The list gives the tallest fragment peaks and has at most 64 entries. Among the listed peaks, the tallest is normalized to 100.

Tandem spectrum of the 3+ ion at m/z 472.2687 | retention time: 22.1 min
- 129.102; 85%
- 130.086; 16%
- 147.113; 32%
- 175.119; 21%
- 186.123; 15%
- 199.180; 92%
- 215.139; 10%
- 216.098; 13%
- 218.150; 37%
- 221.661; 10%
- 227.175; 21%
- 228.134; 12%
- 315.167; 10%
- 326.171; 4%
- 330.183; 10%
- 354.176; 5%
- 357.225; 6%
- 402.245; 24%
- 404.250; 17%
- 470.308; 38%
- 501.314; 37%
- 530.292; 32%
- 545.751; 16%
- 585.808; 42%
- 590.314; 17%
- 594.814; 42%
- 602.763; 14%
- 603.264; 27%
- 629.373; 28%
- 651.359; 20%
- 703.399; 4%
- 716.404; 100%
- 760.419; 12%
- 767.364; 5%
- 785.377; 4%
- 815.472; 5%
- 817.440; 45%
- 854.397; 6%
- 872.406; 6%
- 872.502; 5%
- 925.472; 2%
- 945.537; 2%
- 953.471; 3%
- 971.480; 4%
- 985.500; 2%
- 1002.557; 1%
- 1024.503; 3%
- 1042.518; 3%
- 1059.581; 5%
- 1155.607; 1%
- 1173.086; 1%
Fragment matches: 147.113 (y1+), 218.150 (y2+), 404.250 (y4+), 590.314 (y6+), 703.399 (y7+), 760.419 (y8+), 817.440 (y9+), 945.537 (y10+), 1002.557 (y11+), 1059.581 (y12+), 530.292 (y12++), 594.814 (y13++), 651.359 (y14++), 227.175 (b2+), 129.102 (y1-H2O+), 130.086 (y1-NH3+), 585.808 (y13-H2O++), 199.180 (a2+), 186.123 (internal-GK), 228.134 (internal-GGI)
Peptide matches:
1. LLEGGKGGIADSVAK (confidence 0.99)
PTMs: none
Elemental formula: C61H107N17O21
Calculated monoisotopic mass: 1413.7827 Da
Mass error: +1.1 ppm
Intensity explained: 56%
Bonds covered: 12 of 14
Order taken from the database: A10-D11, S12-V13

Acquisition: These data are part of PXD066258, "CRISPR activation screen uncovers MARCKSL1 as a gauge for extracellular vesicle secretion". The biological source of the sample is Homo sapiens. The protease here was trypsin. Note that fragmentation was by HCD.